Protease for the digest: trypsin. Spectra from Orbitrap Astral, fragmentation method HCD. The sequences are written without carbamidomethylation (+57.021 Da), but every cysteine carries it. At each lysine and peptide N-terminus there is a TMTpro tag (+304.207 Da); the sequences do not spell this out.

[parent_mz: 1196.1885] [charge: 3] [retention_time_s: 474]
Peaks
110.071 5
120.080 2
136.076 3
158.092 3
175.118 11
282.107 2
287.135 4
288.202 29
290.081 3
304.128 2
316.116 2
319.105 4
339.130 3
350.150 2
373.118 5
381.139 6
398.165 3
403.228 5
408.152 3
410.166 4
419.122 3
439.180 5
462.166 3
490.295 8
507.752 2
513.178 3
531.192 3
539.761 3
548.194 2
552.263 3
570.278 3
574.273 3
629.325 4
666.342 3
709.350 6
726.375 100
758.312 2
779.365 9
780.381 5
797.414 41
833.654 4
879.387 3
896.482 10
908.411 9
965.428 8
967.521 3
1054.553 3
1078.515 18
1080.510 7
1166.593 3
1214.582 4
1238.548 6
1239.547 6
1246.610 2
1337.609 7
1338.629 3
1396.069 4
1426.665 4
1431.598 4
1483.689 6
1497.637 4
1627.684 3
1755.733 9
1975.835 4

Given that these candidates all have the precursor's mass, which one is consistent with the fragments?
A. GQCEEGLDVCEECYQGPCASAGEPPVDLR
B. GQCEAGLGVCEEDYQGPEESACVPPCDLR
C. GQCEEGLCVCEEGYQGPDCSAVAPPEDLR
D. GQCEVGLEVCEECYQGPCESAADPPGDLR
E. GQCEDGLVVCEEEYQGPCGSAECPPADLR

The peptide is GQCEEGLCVCEEGYQGPDCSAVAPPEDLR (C). In terms of matched b and y ions, the counts are 8 for A, 5 for B, 22 for C, 5 for D and 5 for E.

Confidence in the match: 99%
What each peak is: {"175.118": "y1+", "288.202": "y2+", "403.228": "y3+", "629.325": "y5+", "726.375": "y6+", "797.414": "y7+", "896.482": "y8+", "967.521": "y9+", "1054.553": "y10+", "1214.582": "y11+", "1426.665": "y13+", "1483.689": "y14+", "490.295": "b2+", "779.365": "b4+", "908.411": "b5+", "965.428": "b6+", "1078.515": "b7+", "1238.548": "b8+", "1337.609": "b9+", "1497.637": "b10+", "1755.733": "b12+", "1975.835": "b14+", "158.092": "y1-NH3+", "709.350": "y6-NH3+", "780.381": "y7-NH3+", "879.387": "y16-NH3++", "1396.069": "y25-NH3++", "290.081": "int. CE", "316.116": "int. EEG", "319.105": "int. CSA", "373.118": "int. PDC", "398.165": "int. QGPD", "419.122": "int. CEE", "439.180": "int. PPED", "552.263": "int. PPEDL", "136.076": "Y immonium", "1239.547": "b8+ iso1"}